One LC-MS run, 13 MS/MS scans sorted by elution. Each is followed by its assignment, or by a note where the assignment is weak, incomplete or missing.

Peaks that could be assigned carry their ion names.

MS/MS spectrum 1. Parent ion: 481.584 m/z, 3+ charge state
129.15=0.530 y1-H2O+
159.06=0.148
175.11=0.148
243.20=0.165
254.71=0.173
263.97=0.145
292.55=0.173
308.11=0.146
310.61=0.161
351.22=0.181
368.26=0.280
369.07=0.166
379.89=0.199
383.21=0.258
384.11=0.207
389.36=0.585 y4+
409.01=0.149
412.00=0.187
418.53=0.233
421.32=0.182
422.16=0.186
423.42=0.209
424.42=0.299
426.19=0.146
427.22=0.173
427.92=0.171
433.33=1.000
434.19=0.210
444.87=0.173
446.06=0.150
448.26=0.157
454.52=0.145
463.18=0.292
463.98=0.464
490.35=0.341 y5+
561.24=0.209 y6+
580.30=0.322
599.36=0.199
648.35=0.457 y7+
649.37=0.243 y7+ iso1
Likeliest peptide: KETS(ph)IGVSATGGKK, more likely than not or KET(ph)SIGVSATGGKK, less likely
These differ only in where the modification sits.

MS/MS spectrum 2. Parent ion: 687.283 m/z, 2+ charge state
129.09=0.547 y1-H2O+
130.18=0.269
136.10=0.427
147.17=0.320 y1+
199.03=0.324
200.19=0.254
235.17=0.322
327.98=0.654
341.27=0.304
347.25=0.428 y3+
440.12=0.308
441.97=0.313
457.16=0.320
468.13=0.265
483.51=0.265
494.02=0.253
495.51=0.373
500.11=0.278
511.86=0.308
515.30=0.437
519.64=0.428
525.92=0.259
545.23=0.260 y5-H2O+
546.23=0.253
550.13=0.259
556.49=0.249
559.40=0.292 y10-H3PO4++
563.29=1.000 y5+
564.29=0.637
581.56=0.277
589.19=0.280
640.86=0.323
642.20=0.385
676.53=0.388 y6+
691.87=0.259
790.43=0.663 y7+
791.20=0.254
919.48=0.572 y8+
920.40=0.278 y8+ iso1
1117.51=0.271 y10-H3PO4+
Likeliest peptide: ASS(ph)EENISEAEK, more likely than not or AS(ph)SEENISEAEK, less likely
These differ only in where the modification sits.

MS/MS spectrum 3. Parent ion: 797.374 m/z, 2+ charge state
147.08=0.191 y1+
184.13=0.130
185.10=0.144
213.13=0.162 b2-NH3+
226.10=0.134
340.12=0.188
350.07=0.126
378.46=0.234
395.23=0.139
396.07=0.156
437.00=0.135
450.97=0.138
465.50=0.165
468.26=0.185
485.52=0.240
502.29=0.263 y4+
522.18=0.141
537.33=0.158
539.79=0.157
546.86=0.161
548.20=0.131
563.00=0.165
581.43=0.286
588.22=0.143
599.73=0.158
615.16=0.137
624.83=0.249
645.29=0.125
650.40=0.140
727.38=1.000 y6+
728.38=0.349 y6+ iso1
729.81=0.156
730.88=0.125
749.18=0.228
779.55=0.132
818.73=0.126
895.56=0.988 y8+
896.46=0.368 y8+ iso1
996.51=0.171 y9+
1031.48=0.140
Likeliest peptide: QTS(ph)NSTPAPQNQIK, about even or QTSNS(ph)TPAPQNQIK, less likely or QT(ph)SNSTPAPQNQIK, less likely or QTSNST(ph)PAPQNQIK, less likely
These differ only in where the modification sits.

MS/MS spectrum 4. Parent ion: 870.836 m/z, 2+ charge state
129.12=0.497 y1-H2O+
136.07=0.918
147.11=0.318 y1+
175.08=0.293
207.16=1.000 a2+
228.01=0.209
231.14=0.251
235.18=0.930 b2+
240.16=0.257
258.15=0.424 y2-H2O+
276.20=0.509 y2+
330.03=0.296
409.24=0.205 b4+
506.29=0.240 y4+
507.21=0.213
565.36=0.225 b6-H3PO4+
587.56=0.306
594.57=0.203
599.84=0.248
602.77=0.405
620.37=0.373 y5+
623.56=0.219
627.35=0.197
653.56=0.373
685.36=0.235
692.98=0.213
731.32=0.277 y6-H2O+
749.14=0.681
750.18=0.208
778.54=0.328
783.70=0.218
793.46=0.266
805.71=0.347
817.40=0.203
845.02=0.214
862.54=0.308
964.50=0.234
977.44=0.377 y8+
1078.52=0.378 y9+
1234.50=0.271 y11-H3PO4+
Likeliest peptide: YASSS(ph)STDIENDDEK, about even or YASSSS(ph)TDIENDDEK, less likely or YASS(ph)SSTDIENDDEK, less likely or YAS(ph)SSSTDIENDDEK, less likely
These differ only in where the modification sits.

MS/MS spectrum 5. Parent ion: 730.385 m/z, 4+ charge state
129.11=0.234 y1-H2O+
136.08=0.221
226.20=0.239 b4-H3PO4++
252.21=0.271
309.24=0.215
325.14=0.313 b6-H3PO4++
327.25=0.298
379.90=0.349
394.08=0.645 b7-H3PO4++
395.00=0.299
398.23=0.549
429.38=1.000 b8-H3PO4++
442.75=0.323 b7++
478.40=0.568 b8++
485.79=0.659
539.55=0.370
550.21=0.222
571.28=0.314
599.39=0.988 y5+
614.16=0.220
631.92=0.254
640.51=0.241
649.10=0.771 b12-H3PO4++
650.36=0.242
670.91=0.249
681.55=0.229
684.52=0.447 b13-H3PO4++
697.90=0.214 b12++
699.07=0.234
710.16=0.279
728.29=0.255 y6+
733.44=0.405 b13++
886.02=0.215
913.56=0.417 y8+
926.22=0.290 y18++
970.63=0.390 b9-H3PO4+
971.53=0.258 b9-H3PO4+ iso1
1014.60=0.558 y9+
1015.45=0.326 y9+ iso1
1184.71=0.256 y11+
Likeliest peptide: S(ph)PRQPTHAIPTQAPATGITNAEPQVKK, highly likely

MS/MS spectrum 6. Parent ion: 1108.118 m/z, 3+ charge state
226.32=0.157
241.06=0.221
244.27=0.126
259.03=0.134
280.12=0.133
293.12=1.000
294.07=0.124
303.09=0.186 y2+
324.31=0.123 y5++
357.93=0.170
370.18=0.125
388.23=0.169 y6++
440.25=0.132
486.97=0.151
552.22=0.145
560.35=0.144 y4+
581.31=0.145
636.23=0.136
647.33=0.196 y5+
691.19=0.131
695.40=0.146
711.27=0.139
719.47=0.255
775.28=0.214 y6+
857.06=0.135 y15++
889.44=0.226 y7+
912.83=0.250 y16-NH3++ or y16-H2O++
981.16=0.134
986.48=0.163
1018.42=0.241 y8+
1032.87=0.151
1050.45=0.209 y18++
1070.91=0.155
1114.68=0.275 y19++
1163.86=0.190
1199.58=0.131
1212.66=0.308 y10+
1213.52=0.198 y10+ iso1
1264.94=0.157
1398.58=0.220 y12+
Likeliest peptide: DYEEELSNDQEEEEGQGEGHENQSQEQR, highly likely

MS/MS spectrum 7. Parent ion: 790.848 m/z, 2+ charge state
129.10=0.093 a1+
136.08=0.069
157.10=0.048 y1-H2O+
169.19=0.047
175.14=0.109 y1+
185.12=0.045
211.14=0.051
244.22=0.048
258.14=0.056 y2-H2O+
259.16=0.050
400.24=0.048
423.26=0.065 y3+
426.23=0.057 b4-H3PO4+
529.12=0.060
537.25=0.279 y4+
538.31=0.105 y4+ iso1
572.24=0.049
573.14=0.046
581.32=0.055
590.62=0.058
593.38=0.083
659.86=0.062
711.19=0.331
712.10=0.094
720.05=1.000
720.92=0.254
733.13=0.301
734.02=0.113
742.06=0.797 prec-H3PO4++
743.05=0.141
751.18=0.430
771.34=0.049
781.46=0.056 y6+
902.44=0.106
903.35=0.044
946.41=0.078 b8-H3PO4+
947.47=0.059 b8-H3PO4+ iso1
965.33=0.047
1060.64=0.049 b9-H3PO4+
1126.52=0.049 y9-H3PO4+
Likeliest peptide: RVTS(ph)FEEDNFTR, highly likely or RVT(ph)SFEEDNFTR, less likely
These differ only in where the modification sits.

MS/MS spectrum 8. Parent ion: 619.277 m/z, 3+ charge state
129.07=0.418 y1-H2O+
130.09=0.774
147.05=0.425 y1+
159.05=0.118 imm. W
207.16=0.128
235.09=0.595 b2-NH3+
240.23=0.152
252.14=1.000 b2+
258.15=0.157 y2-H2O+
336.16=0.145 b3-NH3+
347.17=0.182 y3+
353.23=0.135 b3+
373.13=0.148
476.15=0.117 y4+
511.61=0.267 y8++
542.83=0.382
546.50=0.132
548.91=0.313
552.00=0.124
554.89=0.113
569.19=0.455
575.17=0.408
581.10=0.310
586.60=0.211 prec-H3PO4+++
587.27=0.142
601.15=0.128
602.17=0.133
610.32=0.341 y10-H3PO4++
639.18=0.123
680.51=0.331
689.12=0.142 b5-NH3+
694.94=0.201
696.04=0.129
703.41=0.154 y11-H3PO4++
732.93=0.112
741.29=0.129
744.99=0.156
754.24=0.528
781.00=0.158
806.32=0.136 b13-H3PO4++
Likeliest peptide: NHTWS(ph)EFERIEAEK, almost certain

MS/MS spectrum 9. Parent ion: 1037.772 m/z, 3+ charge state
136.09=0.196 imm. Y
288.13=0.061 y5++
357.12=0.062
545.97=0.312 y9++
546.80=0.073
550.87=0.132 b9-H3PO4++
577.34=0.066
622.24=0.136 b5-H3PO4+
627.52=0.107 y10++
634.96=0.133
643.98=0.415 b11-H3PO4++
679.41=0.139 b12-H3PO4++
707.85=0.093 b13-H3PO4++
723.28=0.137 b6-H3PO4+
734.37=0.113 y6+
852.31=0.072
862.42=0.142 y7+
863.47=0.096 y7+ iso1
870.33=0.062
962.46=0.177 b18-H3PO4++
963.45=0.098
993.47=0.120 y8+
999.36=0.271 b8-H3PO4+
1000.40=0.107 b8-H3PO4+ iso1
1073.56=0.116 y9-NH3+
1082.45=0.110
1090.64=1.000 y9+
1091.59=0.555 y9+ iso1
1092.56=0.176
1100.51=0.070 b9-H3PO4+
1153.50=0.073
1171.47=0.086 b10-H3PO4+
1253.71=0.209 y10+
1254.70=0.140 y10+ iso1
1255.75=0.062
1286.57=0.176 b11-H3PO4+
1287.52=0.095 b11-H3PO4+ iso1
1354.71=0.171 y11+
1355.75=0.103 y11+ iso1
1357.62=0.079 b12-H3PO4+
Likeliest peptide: (ac)-S(ph)DEEHTFETADAGSSATYPMQC(cam)SALRK, more likely than not or (ac)-SDEEHT(ph)FETADAGSSATYPMQC(cam)SALRK, less likely
These differ only in where the modification sits.

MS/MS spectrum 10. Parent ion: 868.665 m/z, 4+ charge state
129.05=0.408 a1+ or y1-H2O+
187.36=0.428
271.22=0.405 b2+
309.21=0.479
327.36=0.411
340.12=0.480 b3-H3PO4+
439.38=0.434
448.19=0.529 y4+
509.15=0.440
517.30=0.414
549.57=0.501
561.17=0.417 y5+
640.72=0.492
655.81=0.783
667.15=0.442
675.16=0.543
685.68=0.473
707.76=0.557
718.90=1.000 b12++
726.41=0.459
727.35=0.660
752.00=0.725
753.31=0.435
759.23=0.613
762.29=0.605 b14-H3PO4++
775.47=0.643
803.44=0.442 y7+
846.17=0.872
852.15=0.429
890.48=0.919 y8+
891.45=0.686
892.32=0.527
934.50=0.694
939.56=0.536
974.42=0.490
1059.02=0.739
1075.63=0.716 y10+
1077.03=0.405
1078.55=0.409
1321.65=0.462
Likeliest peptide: RNS(ph)VSKPQNSEENASTSSINDANASELLGMLK, more likely than not or RNSVSKPQNS(ph)EENASTSSINDANASELLGMLK, less likely or RNSVS(ph)KPQNSEENASTSSINDANASELLGMLK, less likely
These differ only in where the modification sits.

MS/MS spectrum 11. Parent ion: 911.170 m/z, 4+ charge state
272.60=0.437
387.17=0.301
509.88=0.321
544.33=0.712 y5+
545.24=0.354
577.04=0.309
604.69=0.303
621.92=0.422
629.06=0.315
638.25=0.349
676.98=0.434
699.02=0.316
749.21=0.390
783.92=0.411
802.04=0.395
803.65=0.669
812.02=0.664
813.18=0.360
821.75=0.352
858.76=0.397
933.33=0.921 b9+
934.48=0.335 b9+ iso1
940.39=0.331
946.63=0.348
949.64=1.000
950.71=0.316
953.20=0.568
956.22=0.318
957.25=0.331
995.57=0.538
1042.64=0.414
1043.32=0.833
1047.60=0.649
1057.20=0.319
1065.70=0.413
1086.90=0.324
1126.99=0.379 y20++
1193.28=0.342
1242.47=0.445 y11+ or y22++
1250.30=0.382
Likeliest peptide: KMTEAGSLDLIDDAGENS(ph)DLEDRIDNSLPGSQR, more likely than not or KMTEAGSLDLIDDAGENSDLEDRIDNS(ph)LPGSQR, less likely
These differ only in where the modification sits.

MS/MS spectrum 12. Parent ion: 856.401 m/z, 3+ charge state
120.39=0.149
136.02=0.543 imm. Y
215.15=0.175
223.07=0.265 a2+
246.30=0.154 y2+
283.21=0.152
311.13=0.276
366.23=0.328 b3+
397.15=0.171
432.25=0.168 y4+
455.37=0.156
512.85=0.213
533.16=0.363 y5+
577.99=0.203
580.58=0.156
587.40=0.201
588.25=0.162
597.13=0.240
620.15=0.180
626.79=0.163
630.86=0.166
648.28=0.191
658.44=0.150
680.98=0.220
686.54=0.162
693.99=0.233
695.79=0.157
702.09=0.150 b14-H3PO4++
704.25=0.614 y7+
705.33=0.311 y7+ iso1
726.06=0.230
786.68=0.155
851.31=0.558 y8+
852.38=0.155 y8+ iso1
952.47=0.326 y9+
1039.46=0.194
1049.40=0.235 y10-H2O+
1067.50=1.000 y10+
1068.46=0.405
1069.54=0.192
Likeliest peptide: YSDLNT(ph)LLATGTGIDTFGNTGEAR, less likely or YSDLNTLLAT(ph)GTGIDTFGNTGEAR, less likely or YSDLNTLLATGT(ph)GIDTFGNTGEAR, less likely or YS(ph)DLNTLLATGTGIDTFGNTGEAR, less likely
These differ only in where the modification sits.

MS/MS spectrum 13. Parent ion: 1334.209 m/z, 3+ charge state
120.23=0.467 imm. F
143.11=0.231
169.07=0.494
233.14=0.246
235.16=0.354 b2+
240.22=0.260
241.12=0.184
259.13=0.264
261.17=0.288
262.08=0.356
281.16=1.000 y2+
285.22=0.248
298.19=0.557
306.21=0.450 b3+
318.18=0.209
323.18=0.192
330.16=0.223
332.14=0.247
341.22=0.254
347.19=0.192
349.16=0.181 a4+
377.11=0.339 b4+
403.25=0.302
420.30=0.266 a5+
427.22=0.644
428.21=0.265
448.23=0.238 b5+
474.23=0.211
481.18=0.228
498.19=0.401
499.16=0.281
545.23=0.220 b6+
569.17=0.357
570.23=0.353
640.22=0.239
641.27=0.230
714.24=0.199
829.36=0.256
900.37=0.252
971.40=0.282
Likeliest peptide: YAAAAPAATSAAS(ph)GDAAPAEEAAAEEEEESDDDMGFGLFD, less likely or YAAAAPAATSAASGDAAPAEEAAAEEEEES(ph)DDDMGFGLFD, less likely or YAAAAPAATS(ph)AASGDAAPAEEAAAEEEEESDDDMGFGLFD, less likely or YAAAAPAAT(ph)SAASGDAAPAEEAAAEEEEESDDDMGFGLFD, less likely
These differ only in where the modification sits.

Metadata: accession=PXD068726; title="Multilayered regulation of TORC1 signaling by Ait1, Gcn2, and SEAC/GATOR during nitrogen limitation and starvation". The material is from Saccharomyces cerevisiae. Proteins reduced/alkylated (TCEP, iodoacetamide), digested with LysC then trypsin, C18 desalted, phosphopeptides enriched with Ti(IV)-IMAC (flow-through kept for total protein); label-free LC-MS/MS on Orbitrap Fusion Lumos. The digestion used trypsin. Measurements were performed with Orbitrap Fusion Lumos as the instrument. Fragment m/z values are accurate only to about 0.5.